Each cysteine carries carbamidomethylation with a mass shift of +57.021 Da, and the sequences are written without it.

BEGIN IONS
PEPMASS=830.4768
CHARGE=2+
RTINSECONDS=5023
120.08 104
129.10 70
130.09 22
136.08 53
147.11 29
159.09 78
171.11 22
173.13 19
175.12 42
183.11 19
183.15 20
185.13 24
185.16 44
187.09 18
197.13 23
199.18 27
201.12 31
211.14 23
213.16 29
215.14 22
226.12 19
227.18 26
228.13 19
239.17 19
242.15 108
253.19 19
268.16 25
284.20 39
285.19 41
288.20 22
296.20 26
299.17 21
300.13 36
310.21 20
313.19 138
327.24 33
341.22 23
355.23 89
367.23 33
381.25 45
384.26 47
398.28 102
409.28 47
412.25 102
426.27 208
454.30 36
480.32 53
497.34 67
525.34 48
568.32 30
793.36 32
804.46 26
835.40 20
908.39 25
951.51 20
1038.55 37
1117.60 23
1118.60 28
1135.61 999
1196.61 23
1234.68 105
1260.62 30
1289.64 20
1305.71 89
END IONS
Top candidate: AGLLAVPSFSTLQSLR (99%)
Chemical formula: C75H126N20O22
Calculated mass: 1658.9356 Da
Matched intensity: 66%
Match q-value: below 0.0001
Measured neutral mass: 1658.939 Da
Order taken from the database: A1-L3, S8-F9, S10-S14
Fragment ions:
120.08 → imm(F)
171.11 → GL internal
173.13 → SL-CO internal
175.12 → y1
183.11 → SL-H2O internal
185.13 → LA internal
197.13 → VP internal
199.18 → LL-CO internal
201.12 → SL internal
215.14 → TL internal
227.18 → LL internal
242.15 → b3
268.16 → AVP internal
284.20 → GLL internal
288.20 → y2
327.24 → a4
355.23 → b4
381.25 → LAVP internal
398.28 → a5
426.27 → b5
497.34 → a6
525.34 → b6
568.32 → y10++
804.46 → y7
1038.55 → y9
1117.60 → y10-H2O
1118.60 → y10-H2O isotope
1135.61 → y10
1234.68 → y11
1305.71 → y12

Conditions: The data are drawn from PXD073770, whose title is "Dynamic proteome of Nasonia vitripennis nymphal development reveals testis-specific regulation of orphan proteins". Material from Nasonia vitripennis was analysed. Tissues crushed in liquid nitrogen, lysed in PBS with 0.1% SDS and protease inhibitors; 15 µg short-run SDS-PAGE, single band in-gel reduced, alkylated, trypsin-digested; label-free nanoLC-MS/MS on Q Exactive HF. Digest: trypsin. Acquisition instrument: Q Exactive HF.